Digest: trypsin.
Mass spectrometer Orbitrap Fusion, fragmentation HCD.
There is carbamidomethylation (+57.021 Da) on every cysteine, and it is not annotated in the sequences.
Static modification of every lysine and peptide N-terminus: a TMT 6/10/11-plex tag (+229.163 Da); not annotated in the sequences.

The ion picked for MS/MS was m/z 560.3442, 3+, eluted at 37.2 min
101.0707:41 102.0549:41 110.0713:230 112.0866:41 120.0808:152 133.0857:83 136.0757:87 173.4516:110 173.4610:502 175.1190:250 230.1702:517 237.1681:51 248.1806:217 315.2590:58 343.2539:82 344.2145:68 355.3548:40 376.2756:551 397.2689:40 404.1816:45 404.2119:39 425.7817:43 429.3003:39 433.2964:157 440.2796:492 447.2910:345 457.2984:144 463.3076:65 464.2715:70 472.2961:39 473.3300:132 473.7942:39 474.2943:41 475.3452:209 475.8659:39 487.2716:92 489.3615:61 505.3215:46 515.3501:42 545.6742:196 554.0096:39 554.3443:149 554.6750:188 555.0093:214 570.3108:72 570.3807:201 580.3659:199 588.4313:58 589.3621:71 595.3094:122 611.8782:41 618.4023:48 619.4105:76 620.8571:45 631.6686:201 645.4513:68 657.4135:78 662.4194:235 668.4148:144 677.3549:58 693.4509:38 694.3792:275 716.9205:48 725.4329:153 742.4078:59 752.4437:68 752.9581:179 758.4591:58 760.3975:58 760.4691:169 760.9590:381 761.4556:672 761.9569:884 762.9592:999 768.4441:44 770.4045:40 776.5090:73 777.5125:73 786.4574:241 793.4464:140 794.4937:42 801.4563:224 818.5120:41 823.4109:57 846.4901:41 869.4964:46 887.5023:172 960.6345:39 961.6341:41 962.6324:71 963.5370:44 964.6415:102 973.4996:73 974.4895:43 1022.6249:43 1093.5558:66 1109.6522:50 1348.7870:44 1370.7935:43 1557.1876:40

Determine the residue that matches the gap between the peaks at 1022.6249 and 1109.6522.
Gap of 87.0273 observed, consistent with residue mass 87.0320 for serine (S).

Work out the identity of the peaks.
ion	m/z
y1	175.12
y5++	447.29
y6	1022.62
y7	1109.65
y8++	611.88
y9++	668.41
b1	344.21
b2	457.30
b3	570.38
b4	657.41
b5	786.46
b6	887.50
b9++	752.96
y2-NH3	515.35
y3-NH3	662.42
b5-H2O	768.44
b6-H2O	869.50
a2	429.30
a5	758.46
prec-H2O+++	554.34
prec-NH3+++	554.68
E immonium	102.05
R-NH3 immonium	112.09
F immonium	120.08
tag ion	230.17
prec-NH3+++ 13C	555.01

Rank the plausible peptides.
NLLSETIFKR
Posterior probability: 0.90

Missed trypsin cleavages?
The number of missed sites is 1: after K9.

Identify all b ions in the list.
b1, b2, b3, b4, b5, b6 and b9.

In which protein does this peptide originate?
A-kinase anchor protein 3 (AKAP3, O75969), residues 600 to 609.

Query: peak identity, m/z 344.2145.
The ion at m/z 344.2145 is b1, corresponding to the first residue (N), charge 1+.